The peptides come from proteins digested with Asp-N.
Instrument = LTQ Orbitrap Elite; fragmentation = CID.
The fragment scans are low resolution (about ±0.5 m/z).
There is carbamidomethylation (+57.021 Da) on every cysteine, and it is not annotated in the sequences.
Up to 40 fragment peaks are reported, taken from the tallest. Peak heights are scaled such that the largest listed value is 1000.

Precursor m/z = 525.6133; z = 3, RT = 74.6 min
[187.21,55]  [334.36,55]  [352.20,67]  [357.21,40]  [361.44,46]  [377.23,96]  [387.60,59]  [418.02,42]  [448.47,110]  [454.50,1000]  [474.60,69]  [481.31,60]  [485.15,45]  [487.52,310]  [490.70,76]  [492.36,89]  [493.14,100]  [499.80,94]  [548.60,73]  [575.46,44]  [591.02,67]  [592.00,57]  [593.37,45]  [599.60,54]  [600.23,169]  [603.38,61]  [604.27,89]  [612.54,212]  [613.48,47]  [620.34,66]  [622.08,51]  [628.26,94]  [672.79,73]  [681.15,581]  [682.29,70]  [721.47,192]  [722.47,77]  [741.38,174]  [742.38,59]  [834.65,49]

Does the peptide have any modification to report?
No, none to report.

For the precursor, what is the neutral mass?
The expression (m/z − 1.00728) × 3 evaluates to 1573.818 Da.

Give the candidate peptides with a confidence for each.
DVHEFLLTKDMVK, 99%

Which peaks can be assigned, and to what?
187.21: a2, 352.20: b3, 361.44: y6^2, 377.23: y3, 418.02: y7^2, 454.50: y11^3, 481.31: b4, 487.52: y12^3, 492.36: y4, 600.23: b10^2 or a5, 612.54: y10^2, 620.34: y5, 628.26: b5, 681.15: y11^2, 721.47: y6 or y12-18^2, 741.38: b6, 742.38: b6 iso1, 834.65: y7

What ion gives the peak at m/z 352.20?
m/z 352.20 is identified as b3, representing the first 3 residues (DVH), charge 1+.

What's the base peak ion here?
It is y11^3 at m/z 454.50: the last 11 residues (HEFLLTKDMVK), charge 3+.

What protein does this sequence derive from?
Glycerol-3-phosphate dehydrogenase [NAD(+)] 1 (gpd1, P21696), residues 332 to 344.